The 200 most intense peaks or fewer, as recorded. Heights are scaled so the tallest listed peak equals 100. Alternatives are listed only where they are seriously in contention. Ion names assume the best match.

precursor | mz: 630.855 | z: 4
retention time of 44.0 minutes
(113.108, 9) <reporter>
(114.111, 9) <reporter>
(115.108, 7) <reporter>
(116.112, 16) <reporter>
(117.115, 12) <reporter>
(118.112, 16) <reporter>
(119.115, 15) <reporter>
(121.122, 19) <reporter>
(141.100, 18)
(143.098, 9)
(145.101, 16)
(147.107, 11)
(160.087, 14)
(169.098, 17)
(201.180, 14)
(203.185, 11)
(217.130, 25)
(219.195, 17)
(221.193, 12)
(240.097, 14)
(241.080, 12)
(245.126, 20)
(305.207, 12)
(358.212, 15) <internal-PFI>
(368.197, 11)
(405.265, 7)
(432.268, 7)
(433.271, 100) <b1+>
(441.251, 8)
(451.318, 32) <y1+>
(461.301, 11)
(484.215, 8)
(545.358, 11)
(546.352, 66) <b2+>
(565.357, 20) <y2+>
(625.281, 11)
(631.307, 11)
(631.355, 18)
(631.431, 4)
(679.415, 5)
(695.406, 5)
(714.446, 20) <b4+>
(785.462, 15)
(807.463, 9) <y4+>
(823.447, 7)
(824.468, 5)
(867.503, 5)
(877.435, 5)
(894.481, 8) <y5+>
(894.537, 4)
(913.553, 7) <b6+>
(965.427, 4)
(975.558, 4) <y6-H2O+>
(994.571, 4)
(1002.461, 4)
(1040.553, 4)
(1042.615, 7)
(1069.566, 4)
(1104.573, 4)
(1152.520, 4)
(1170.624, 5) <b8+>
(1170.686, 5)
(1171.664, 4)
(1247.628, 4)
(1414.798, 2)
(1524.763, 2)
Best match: (itraq8)-QIPAAQEQPFIVSNQNK(itraq8)
ID confidence: 99%
Formula: C98[13C]14H182N30[15N]2O33
Theoretical neutral mass: 2519.3957 Da
Backbone bonds with an ion: 9 of 16
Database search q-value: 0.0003

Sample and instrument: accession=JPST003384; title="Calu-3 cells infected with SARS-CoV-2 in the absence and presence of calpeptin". Organism(s): Homo sapiens. The study examines how the proteome of the human lung adenocarcinoma cell line Calu-3 changes on SARS-CoV-2 infection. Infection was done with and without calpeptin, a cysteine protease inhibitor that acts on the viral protease Mpro and on host cathepsin L and calpain. Each sample was fractionated, apparently by cation exchange, and the fractions were analysed by LC-MS/MS. Experimental condition: strain: Calu-3; material: cells. Proteins were subjected to digestion with trypsin. The experiment used TripleTOF 5600 as its mass spectrometer.